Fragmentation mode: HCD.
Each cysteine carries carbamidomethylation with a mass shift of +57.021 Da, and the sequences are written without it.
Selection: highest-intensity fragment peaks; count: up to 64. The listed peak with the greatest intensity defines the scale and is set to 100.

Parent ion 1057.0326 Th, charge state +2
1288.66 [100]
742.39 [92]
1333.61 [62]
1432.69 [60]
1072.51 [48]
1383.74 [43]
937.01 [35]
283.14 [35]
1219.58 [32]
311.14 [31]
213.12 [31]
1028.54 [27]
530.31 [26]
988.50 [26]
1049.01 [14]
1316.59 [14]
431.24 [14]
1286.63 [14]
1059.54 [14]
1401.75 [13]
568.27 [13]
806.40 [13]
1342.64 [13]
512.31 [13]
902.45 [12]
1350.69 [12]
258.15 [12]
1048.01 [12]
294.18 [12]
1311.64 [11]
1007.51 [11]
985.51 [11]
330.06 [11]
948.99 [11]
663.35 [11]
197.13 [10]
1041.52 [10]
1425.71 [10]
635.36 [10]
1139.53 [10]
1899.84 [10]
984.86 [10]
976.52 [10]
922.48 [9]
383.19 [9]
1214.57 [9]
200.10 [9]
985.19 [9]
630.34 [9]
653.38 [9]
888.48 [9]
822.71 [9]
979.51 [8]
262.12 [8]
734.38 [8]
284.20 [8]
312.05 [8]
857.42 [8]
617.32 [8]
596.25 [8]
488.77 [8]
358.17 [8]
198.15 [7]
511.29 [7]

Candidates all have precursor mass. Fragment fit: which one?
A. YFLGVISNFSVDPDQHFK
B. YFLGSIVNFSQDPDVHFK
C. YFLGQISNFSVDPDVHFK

B fits best. Tally of matched b and y ions: 8 for A, 12 for B and 6 for C.

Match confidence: firm, 99%
Ions assigned: 258.15 is int LGS, 262.12 is int NF, 283.14 is a2, 294.18 is y2, 311.14 is b2, 431.24 is y3, 530.31 is y4, 568.27 is b5, 663.35 is b6-H2O, 742.39 is y6, 857.42 is y7, 1041.52 is b9, 1048.01 is prec-H2O++, 1072.51 is y9, 1219.58 is y10, 1316.59 is y11-NH3, 1333.61 is y11, 1432.69 is y12